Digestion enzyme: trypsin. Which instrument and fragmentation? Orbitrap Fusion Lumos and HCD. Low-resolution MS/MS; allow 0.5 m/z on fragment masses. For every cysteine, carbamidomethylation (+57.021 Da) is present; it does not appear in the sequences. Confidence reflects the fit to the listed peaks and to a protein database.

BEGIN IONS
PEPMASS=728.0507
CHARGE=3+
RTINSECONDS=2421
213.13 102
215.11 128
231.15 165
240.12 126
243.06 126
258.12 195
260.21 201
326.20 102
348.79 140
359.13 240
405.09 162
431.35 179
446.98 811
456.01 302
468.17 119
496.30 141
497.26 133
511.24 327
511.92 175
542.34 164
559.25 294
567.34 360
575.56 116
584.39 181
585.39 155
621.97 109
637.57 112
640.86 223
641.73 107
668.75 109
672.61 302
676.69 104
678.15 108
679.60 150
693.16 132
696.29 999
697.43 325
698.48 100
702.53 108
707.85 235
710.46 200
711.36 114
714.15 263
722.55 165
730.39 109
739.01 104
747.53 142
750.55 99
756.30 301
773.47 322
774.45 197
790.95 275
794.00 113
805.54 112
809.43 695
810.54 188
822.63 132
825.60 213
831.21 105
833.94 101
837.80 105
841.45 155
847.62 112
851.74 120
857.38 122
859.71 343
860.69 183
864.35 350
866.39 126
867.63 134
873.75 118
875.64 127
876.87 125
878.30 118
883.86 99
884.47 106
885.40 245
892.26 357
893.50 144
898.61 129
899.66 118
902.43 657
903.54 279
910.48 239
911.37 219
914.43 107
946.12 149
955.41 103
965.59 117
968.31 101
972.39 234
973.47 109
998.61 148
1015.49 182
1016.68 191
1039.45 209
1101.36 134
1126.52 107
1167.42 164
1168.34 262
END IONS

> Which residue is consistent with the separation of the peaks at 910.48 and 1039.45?
With a residue mass of 129.04, glutamate (E) matches the gap of 128.97.

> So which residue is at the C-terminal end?
K, that is, lysine.

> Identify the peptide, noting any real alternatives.
HGDSVAELTEQLETLQK(carb)LK
Probability: 0.90
Other candidates: none in contention

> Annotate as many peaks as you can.
260.21: y2, 431.35: y3, 559.25: y4, 672.61: y5, 773.47: y6, 902.43: y7, 1015.49: y8, 496.30: b5, 567.34: b6, 696.29: b7, 348.79: b7 2+, 809.43: b8, 910.48: b9, 456.01: b9 2+, 1039.45: b10, 1167.42: b11, 584.39: b11 2+, 640.86: b12 2+, 756.30: b14 2+, 446.98: b9-H2O 2+, 511.24: b10-H2O 2+, 697.43: b7 iso1, 774.45: y6 iso1, 810.54: b8 iso1, 903.54: y7 iso1

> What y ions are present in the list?
y2, y3, y4, y5, y6, y7 and y8.

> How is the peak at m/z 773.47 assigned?
m/z 773.47 is assigned as y6, that is, the last 6 residues (TLQKLK), charge 1+.